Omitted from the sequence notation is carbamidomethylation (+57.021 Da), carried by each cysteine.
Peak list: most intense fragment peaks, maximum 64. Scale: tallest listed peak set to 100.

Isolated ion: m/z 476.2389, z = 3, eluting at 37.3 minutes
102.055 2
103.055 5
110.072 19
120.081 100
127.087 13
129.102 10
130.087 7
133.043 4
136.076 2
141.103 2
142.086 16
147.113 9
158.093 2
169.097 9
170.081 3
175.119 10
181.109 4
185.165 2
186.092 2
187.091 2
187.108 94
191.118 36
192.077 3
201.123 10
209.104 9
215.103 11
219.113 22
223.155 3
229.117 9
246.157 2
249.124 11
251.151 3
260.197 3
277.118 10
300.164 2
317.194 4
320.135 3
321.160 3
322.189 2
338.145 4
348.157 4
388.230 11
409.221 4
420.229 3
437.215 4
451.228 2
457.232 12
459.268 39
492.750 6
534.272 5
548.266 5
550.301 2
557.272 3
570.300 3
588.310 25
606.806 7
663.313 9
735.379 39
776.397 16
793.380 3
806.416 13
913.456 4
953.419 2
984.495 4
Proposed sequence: DVVEAHLENCLK (firm, 99%)
PTMs: only the fixed ones | Elemental formula: C60H99N17O21S | Precursor error: +1.9 ppm | Backbone bonds with an ion: 10 of 11 | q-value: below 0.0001 | Precursor neutral mass: 1425.695 Da | Residues the ladder does not order: D1-V2
Assigned peaks:
- 147.113: y1
- 260.197: y2
- 420.229: y3
- 534.272: y4
- 663.313: y5
- 776.397: y6
- 913.456: y7
- 457.232: y7++
- 984.495: y8
- 492.750: y8++
- 557.272: y9++
- 606.806: y10++
- 215.103: b2
- 129.102: y1-H2O
- 130.087: y1-NH3
- 548.266: y9-H2O++
- 187.108: a2
- 320.135: int(EAH-H2O)
- 322.189: int(AHL)
- 338.145: int(EAH)
- 437.215: int(VEAH)
- 451.228: int(EAHL)
- 102.055: immonium E
- 110.072: immonium H
- 133.043: immonium C(cam)

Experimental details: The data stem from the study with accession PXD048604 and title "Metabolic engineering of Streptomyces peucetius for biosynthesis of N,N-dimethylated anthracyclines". The sample material stems from Streptomyces peucetius subsp. caesius. The proteins had been digested by trypsin. Instrument: Q Exactive HF, HCD.